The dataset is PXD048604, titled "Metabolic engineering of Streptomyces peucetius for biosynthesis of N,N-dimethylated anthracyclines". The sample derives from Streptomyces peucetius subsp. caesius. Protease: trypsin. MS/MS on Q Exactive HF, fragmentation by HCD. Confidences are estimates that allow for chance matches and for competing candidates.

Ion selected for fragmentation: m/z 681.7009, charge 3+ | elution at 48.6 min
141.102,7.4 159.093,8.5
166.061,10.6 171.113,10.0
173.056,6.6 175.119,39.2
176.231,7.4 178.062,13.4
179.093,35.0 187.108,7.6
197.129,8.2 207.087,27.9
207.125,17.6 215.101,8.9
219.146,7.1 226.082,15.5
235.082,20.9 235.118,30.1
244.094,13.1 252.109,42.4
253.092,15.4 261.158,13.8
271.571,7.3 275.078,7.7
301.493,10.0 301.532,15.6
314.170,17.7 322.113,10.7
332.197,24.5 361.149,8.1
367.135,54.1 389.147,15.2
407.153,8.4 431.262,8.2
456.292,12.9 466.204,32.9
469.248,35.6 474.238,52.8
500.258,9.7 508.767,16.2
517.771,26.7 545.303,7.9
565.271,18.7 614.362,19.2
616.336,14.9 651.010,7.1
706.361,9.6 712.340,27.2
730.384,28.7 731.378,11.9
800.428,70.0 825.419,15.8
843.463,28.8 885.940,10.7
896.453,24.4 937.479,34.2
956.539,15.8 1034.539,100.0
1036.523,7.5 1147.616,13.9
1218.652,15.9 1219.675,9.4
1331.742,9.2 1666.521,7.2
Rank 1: (+57.02)-GHDVVFLALPHGESAPLAR - 0.60 or GH(+57.02)DVVFLALPHGESAPLAR - 0.10
The doubt is over which residue is modified.
Measured neutral mass: 2042.081 Da
Fragment annotation for the leading candidate:
- 175.119: y1
- 187.108: int DV-CO
- 207.125: int PH-CO
- 215.101: int DV
- 235.118: int PH
- 252.109: b2
- 253.092: int HD
- 261.158: int FL
- 314.170: int DVV
- 332.197: int FLA
- 367.135: b3
- 431.262: int VFLA
- 456.292: y4
- 466.204: b4
- 469.248: y9^2+
- 508.767: y10-H2O^2+
- 517.771: y10^2+
- 565.271: b5
- 614.362: y6
- 706.361: b13-H2O^2+
- 712.340: b6
- 800.428: y8
- 825.419: b7
- 896.453: b8
- 937.479: y9
- 1034.539: y10
- 1147.616: y11
- 1218.652: y12
- 1331.742: y13